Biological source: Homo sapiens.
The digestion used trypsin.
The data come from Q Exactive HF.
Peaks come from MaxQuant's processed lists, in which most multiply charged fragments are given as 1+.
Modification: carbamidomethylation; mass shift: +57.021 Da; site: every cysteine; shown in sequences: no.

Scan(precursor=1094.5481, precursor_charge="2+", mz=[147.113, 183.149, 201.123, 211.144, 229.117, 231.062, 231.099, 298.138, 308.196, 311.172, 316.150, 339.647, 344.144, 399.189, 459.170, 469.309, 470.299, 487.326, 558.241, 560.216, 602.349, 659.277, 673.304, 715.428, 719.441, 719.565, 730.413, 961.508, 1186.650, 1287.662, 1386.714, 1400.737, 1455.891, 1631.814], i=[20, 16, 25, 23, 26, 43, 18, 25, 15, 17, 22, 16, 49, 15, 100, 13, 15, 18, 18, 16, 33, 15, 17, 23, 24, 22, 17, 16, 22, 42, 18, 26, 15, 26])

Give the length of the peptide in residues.
A total of 19 residues.

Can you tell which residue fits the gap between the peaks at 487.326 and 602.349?
The two peaks differ by 115.023; this matches aspartate (D), residue mass 115.027.

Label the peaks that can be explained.
147.113: y1; 487.326: y4; 602.349: y5; 715.428: y6; 1186.650: y10; 1287.662: y11; 1400.737: y12; 231.062: b2; 344.144: b3; 459.170: b4; 558.241: b5; 659.277: b6; 469.309: y4-H2O; 470.299: y4-NH3; 316.150: a3; 201.123: int(VT); 229.117: int(DL); 231.099: int(TE)

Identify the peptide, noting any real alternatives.
DDLDVTELTNEDLLDQLVK (very strong, 99%)

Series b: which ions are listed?
b2, b3, b4, b5 and b6.

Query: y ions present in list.
y1, y4, y5, y6, y10, y11 and y12.